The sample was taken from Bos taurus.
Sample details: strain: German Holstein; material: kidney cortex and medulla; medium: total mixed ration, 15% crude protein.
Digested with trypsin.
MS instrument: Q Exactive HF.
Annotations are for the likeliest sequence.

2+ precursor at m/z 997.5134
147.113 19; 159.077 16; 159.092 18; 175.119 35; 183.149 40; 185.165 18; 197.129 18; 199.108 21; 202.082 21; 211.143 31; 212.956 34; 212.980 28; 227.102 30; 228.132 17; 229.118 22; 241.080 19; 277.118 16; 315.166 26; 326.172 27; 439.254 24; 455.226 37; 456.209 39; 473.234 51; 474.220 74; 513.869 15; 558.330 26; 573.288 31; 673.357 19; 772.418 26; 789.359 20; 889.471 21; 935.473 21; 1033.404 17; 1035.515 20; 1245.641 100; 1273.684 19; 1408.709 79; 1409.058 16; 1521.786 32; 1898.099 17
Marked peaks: 147.113 is y1+; 159.077 is b2+; 183.149 is internal PI-CO; 197.129 is internal VP; 202.082 is internal SN; 211.143 is internal PI; 315.166 is internal SNL; 455.226 is b5-H2O+; 456.209 is b5-NH3+; 473.234 is b5+; 474.220 is y4+; 558.330 is internal PIFVT; 573.288 is y5+; 673.357 is internal PIFVTD; 789.359 is y7+; 1035.515 is y9+; 1245.641 is y11+; 1408.709 is y12+; 1521.786 is y13+
Rank 1: SASNLIYPIFVTDVPDDK (prob. 0.99)
Modified residues: none
Mass error: +3.9 ppm
Backbone bonds with an ion: 9 of 17
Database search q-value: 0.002
Source protein: Delta-aminolevulinic acid dehydratase (ALAD, Q58DK5)
Protein positions: 27-44
Organism: Bos taurus
Precursor neutral mass: 1993.012 Da
Termini: one end was not made by the enzyme
Residues whose order the peaks leave open: S1-A2, S3-L5, P8-I9, F10-V11, T12-D13, P15-D17